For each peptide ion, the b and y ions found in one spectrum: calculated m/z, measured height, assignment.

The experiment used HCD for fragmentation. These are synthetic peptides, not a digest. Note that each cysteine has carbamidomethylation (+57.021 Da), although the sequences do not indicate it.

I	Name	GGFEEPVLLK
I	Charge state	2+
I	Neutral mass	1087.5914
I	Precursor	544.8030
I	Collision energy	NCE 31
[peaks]
569.402 (rel. 100) "y5+";
827.487 (rel. 75) "y7+";
698.445 (rel. 67) "y6+";
147.113 (rel. 66) "y1+";
260.197 (rel. 55) "y2+";
262.119 (rel. 49) "b3+";
414.247 (rel. 31) "y7++";
373.281 (rel. 22) "y3+";
391.161 (rel. 20) "b4+";
115.050 (rel. 14) "b2+";
487.781 (rel. 9) "y8++";
472.349 (rel. 9) "y4+";
520.204 (rel. 8) "b5+";
974.556 (rel. 7) "y8+";
285.205 (rel. 5) "y5++";
716.325 (rel. 3) "b7+"

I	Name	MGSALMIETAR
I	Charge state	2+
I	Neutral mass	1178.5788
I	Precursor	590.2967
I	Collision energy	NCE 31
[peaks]
589.330 (rel. 100) "y5+";
720.371 (rel. 65) "y6+";
833.455 (rel. 40) "y7+";
175.119 (rel. 37) "y1+";
1048.546 (rel. 33) "y10+";
276.101 (rel. 14) "b3+";
189.069 (rel. 14) "b2+";
347.138 (rel. 10) "b4+";
991.524 (rel. 10) "y9+";
347.204 (rel. 9) "y3+";
904.492 (rel. 8) "y8+";
417.231 (rel. 7) "y7++";
524.776 (rel. 7) "y10++";
934.437 (rel. 3) "b9+";
833.390 (rel. 3) "b8+";
246.156 (rel. 2) "y2+";
704.347 (rel. 1) "b7+"

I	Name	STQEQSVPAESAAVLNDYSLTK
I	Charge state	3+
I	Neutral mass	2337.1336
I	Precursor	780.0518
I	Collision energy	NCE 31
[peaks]
953.494 (rel. 100) "y8+";
840.410 (rel. 61) "y7+";
1052.562 (rel. 41) "y9+";
760.347 (rel. 37) "b7+";
448.277 (rel. 34) "y4+";
611.340 (rel. 33) "y5+";
147.113 (rel. 30) "y1+";
1123.599 (rel. 25) "y10+";
726.367 (rel. 22) "y6+";
361.245 (rel. 20) "y3+";
661.279 (rel. 14) "b6+";
248.160 (rel. 14) "y2+";
1281.668 (rel. 12) "y12+";
446.188 (rel. 9) "b4+";
1194.636 (rel. 9) "y11+";
317.146 (rel. 9) "b3+";
1410.711 (rel. 7) "y13+";
741.378 (rel. 7) "y14++";
857.400 (rel. 7) "b8+";
1481.748 (rel. 5) "y14+";
189.087 (rel. 4) "b2+";
789.904 (rel. 4) "y15++";
306.174 (rel. 3) "y5++";
1215.549 (rel. 3) "b12+";
1286.586 (rel. 3) "b13+";
1385.654 (rel. 2) "b14+";
928.437 (rel. 1) "b9+";
1057.480 (rel. 1) "b10+"

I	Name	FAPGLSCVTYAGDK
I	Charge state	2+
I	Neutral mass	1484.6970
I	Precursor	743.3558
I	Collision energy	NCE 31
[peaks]
634.303 (rel. 100) "y12++";
1000.440 (rel. 36) "y9+";
1170.546 (rel. 22) "y11+";
654.309 (rel. 18) "y6+";
913.408 (rel. 18) "y8+";
1113.525 (rel. 14) "y10+";
1267.599 (rel. 14) "y12+";
390.198 (rel. 14) "y4+";
319.161 (rel. 13) "y3+";
753.378 (rel. 12) "y7+";
553.262 (rel. 11) "y5+";
147.113 (rel. 11) "y1+";
219.113 (rel. 9) "b2+";
669.822 (rel. 7) "y13++";
262.140 (rel. 5) "y2+";
373.187 (rel. 4) "b4+";
500.724 (rel. 2) "y9++";
1096.513 (rel. 1) "b10+";
486.271 (rel. 1) "b5+";
557.266 (rel. 1) "y10++";
457.208 (rel. 1) "y8++";
585.777 (rel. 1) "y11++";
573.303 (rel. 1) "b6+";
1338.636 (rel. 1) "y13+";
1167.550 (rel. 1) "b11+";
316.166 (rel. 1) "b3+"

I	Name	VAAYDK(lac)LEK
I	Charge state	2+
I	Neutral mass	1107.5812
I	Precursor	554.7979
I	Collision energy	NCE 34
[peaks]
938.483 (rel. 100) "y7+";
147.113 (rel. 93) "y1+";
171.113 (rel. 77) "b2+";
1009.520 (rel. 77) "y8+";
867.446 (rel. 51) "y6+";
704.383 (rel. 36) "y5+";
589.356 (rel. 20) "y4+";
242.150 (rel. 20) "b3+";
389.239 (rel. 9) "y3+";
276.155 (rel. 8) "y2+"

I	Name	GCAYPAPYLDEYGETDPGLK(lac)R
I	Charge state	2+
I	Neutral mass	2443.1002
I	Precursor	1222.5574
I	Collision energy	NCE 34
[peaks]
642.393 (rel. 100) "y5+";
1044.532 (rel. 11) "y9+";
1824.865 (rel. 8) "y15+";
1451.665 (rel. 8) "y12+";
1992.955 (rel. 8) "y17+";
1207.595 (rel. 8) "y10+";
1564.749 (rel. 7) "y13+";
987.511 (rel. 7) "y8+";
175.119 (rel. 7) "y1+";
912.936 (rel. 7) "y15++";
1336.638 (rel. 6) "y11+";
1078.513 (rel. 4) "y18++";
375.235 (rel. 4) "y2+"

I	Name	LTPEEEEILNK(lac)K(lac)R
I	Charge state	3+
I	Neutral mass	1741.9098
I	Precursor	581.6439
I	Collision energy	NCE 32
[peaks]
175.119 (rel. 100) "y1+";
689.394 (rel. 82) "y4+";
802.478 (rel. 34) "y5+";
575.351 (rel. 31) "y3+";
215.139 (rel. 27) "b2+";
375.235 (rel. 22) "y2+";
401.743 (rel. 18) "y5++";
915.562 (rel. 16) "y6+";
815.420 (rel. 16) "y12++";
1173.647 (rel. 11) "y8+";
828.362 (rel. 10) "b7+";
345.201 (rel. 10) "y4++";
699.320 (rel. 9) "b6+";
288.179 (rel. 4) "y3++";
764.896 (rel. 4) "y11++";
784.906 (rel. 4) "b12++";
1302.690 (rel. 3) "y9+";
1044.605 (rel. 2) "y7+";
570.277 (rel. 2) "b5+";
312.192 (rel. 1) "b3+"

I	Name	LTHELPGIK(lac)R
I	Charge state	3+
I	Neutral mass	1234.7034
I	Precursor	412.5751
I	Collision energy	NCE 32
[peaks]
545.341 (rel. 100) "y4+";
321.700 (rel. 75) "y5++";
215.139 (rel. 65) "b2+";
375.235 (rel. 47) "y2+";
642.393 (rel. 43) "y5+";
481.241 (rel. 43) "b4+";
594.325 (rel. 29) "b5+";
175.119 (rel. 22) "y1+";
488.319 (rel. 19) "y3+";
748.399 (rel. 16) "b7+";
352.198 (rel. 9) "b3+";
561.817 (rel. 9) "y9++";
374.703 (rel. 8) "b7++";
244.663 (rel. 5) "y3++";
241.124 (rel. 4) "b4++";
511.293 (rel. 4) "y8++";
884.520 (rel. 3) "y7+";
755.477 (rel. 2) "y6+";
297.666 (rel. 2) "b5++";
431.245 (rel. 1) "b8++";
691.377 (rel. 1) "b6+";
346.192 (rel. 1) "b6++"

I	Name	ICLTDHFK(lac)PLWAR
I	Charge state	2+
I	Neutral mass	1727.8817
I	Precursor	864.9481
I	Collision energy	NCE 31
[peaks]
642.372 (rel. 100) "y5+";
989.557 (rel. 58) "y7+";
842.488 (rel. 50) "y6+";
1126.616 (rel. 48) "y8+";
175.119 (rel. 45) "y1+";
728.391 (rel. 34) "y11++";
1342.690 (rel. 25) "y10+";
1241.643 (rel. 23) "y9+";
1455.774 (rel. 21) "y11+";
563.811 (rel. 19) "y8++";
671.849 (rel. 19) "y10++";
432.235 (rel. 13) "y3+";
621.325 (rel. 10) "y9++";
545.319 (rel. 2) "y4+";
808.406 (rel. 1) "y12++";
1483.740 (rel. 1) "b11+"

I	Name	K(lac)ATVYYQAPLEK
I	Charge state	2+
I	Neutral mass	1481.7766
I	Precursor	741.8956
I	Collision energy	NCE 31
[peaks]
486.292 (rel. 100) "y4+";
147.113 (rel. 60) "y1+";
272.160 (rel. 44) "b2+";
373.208 (rel. 39) "b3+";
1211.631 (rel. 32) "y10+";
557.329 (rel. 29) "y5+";
1011.515 (rel. 28) "y8+";
685.388 (rel. 24) "y6+";
848.451 (rel. 20) "y7+";
276.155 (rel. 16) "y2+";
606.319 (rel. 13) "y10++";
1110.583 (rel. 10) "y9+";
389.239 (rel. 6) "y3+";
997.499 (rel. 5) "b8+";
1094.552 (rel. 5) "b9+";
926.462 (rel. 3) "b7+";
343.198 (rel. 3) "y6++";
499.253 (rel. 2) "b8++";
1336.678 (rel. 2) "b11+";
1282.668 (rel. 2) "y11+"

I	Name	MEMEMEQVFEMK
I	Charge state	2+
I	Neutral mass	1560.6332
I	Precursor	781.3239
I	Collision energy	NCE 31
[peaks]
261.090 (rel. 100) "b2+";
781.391 (rel. 68) "y6+";
554.264 (rel. 23) "y4+";
1041.474 (rel. 20) "y8+";
278.153 (rel. 18) "y2+";
392.131 (rel. 16) "b3+";
910.434 (rel. 16) "y7+";
653.333 (rel. 15) "y5+";
521.173 (rel. 13) "b4+";
1170.517 (rel. 12) "y9+";
1301.557 (rel. 11) "y10+";
147.113 (rel. 11) "y1+";
407.196 (rel. 8) "y3+";
1430.600 (rel. 2) "y11+";
521.241 (rel. 2) "y8++";
781.257 (rel. 1) "b6+";
1008.383 (rel. 1) "b8+";
652.214 (rel. 1) "b5+";
651.282 (rel. 1) "y10++"